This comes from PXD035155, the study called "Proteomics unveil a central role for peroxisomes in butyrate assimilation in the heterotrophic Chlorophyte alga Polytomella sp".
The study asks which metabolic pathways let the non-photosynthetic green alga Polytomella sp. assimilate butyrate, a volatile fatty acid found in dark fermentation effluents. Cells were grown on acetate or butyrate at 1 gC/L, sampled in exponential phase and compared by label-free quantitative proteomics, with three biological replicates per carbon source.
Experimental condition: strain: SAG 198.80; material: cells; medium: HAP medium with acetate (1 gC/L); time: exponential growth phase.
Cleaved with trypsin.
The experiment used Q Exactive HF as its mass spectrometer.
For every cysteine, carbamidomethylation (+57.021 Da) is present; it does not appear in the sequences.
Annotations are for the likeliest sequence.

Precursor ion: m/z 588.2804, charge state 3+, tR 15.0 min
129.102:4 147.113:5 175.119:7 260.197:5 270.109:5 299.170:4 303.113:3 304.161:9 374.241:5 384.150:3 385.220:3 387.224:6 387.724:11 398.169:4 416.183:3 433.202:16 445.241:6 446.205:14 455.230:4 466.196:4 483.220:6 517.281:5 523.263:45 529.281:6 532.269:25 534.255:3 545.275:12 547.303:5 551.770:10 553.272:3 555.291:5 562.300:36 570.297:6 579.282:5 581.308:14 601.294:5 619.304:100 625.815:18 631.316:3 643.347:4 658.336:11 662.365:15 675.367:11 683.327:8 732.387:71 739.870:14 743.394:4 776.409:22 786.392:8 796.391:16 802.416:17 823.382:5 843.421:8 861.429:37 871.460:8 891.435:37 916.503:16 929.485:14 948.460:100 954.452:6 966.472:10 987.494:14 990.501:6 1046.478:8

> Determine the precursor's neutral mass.
The expression (m/z − 1.00728) × 3 evaluates to 1761.819 Da.

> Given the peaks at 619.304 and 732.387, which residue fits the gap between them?
The peaks are 113.083 apart, matching leucine or isoleucine (L/I) with residue mass 113.084.

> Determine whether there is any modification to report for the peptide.
Yes, as follows: oxidation on M4.

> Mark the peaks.
y1 +R at 175.119, y2 +E at 304.161, y3 +E at 433.202, y4 +V at 532.269, y5 +S at 619.304, y6 +L at 732.387, y7 +E at 861.429, b3 +VAQ at 299.170, b4 +M[Oxidation] at 446.205, b5 +V at 545.275, y5-H2O at 601.294, y7-H2O at 843.421, y14-H2O²⁺ at 823.382, a5 at 517.281

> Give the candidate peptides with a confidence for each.
VAQM[Oxidation]VNDQELSVEER
Confidence: very high